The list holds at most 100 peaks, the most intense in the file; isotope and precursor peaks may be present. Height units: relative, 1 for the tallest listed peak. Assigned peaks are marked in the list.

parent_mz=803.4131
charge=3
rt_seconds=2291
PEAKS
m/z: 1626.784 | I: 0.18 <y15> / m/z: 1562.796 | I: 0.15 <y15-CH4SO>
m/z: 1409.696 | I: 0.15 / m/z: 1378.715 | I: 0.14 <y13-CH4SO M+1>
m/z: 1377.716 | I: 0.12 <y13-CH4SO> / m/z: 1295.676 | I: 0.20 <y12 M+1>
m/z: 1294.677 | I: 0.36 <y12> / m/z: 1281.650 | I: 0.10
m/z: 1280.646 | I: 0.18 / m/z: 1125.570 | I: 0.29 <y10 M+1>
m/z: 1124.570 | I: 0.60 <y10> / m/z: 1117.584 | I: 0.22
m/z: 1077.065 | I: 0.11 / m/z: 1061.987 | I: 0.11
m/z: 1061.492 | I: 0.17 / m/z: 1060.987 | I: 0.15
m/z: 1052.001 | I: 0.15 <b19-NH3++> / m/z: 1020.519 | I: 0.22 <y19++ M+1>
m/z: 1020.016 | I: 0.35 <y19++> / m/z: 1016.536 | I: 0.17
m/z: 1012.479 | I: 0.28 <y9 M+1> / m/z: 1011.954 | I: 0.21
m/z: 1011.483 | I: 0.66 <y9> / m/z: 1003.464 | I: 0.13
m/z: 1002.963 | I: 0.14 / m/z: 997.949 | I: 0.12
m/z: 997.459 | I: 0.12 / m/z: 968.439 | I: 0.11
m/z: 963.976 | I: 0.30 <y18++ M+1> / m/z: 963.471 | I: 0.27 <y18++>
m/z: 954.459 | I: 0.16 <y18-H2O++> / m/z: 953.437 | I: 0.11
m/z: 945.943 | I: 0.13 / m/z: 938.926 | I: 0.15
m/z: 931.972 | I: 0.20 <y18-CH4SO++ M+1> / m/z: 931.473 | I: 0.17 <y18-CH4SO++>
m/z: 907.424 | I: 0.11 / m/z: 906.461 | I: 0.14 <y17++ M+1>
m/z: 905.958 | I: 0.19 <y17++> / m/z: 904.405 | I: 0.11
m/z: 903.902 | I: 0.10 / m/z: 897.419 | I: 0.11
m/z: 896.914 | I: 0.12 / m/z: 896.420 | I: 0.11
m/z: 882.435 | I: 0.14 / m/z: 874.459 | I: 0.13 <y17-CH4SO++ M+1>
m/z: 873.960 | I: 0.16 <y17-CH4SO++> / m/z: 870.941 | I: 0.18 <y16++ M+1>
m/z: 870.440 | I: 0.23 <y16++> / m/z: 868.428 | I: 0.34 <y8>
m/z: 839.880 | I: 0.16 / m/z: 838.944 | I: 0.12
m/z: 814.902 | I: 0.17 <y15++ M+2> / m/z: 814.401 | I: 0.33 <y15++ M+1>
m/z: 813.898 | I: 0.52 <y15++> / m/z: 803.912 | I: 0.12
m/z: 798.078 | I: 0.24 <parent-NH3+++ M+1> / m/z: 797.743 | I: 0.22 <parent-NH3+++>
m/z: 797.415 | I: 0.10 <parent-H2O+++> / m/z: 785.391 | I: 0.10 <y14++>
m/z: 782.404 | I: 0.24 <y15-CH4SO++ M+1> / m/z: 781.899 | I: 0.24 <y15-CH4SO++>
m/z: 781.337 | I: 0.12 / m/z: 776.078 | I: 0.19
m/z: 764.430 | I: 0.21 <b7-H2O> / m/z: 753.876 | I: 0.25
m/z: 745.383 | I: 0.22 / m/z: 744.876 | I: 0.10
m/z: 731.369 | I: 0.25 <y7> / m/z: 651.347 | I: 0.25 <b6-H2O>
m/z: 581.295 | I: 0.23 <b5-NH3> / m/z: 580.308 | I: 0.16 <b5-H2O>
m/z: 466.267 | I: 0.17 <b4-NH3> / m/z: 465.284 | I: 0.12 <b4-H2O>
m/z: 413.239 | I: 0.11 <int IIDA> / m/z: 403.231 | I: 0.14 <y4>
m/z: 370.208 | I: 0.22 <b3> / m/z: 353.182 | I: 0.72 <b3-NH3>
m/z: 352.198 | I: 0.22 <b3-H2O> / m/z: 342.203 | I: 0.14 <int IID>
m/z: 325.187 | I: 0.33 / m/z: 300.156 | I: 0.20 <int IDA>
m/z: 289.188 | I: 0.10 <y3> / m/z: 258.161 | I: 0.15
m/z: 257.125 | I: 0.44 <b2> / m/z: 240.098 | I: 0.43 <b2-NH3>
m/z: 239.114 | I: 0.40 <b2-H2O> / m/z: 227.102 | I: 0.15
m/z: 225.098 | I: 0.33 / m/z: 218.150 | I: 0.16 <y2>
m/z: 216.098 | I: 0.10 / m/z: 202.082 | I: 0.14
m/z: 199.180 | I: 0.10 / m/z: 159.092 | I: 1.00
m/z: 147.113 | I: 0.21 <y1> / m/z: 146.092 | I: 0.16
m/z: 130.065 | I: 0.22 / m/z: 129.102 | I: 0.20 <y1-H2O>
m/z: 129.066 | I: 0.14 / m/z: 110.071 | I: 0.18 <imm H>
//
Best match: QQIIDAIGQM(+15.99)GIIE(+14.02)HAQENAAK (60%) or QQIIDAIGQM(+15.99)GIIEHAQE(+14.02)NAAK (25%)
Observed mass: 2407.217 Da

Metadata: In terms of species, the sample is from Prevotella intermedia ATCC 25611 = DSM 20706. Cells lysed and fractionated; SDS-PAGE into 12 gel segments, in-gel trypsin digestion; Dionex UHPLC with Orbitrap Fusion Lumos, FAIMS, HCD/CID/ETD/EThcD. Recorded for this sample: strain: ATCC 25611. The peptides come from proteins digested with trypsin. The instrument in this experiment was Orbitrap Fusion Lumos.